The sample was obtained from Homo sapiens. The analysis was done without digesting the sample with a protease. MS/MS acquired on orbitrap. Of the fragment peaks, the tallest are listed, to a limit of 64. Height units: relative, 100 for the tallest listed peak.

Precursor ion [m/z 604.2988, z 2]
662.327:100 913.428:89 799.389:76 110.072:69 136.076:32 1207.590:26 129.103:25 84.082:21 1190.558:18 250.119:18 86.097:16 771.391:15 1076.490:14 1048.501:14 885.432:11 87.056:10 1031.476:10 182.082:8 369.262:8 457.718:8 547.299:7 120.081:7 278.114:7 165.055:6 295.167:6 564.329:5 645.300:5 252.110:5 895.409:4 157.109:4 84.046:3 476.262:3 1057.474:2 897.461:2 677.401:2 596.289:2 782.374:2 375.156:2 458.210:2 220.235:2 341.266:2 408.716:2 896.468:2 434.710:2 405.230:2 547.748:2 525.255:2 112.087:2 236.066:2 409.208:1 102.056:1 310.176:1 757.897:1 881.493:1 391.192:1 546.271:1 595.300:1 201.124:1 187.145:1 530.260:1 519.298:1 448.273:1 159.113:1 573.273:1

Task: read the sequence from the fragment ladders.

From precursor m/z 604.2988 and charge 2+, the neutral mass comes to 1206.583 Da.

Take water plus a proton (19.018) as the start and read the y series from the C-terminus:
y2 295.167: +276.149 = tentatively L/I + Y, order unknown
y3 409.208: +114.041 = N
y4 546.271: +137.063 = H
Delta (MH+ - last y): 661.32 = an unassigned stretch

b series | from N-terminus | start H+ (1.007):
b 405.230: +404.223 = an unassigned stretch
b 476.262: +71.032 = A
b 547.299: +71.037 = A
b 662.327: +115.028 = D
b 799.389: +137.062 = H
b 913.428: +114.039 = N
b 1076.490: +163.062 = Y
Between the last b ion and the whole peptide (MH+ - H2O): 113.09 = L/I

Partial sequence: {404.223}AADHNYL. L is written for L/I.

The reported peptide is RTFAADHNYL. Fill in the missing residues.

RTF accounts for the 404.223 gap (calc. 404.217).
Peptide mass: 1206.578 Da (calculated).

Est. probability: 99%
Peak identities: {"L/I immonium": 86.097, "N immonium": 87.056, "H immonium": 110.072, "R-NH3 immonium": 112.087, "F immonium": 120.081, "Y immonium": 136.076, "internal-NY-CO": 250.119, "internal-HN": 252.110, "internal-NY": 278.114, "y2": 295.167, "b7-H2O++": 391.192, "b3": 405.230, "y3": 409.208, "b4": 476.262, "y4": 546.271, "b5": 547.299, "b6-NH3": 645.300, "b6": 662.327, "a7": 771.391, "b7": 799.389, "a8": 885.432, "b8": 913.428, "a9": 1048.501, "b9": 1076.490, "parent": 1207.590}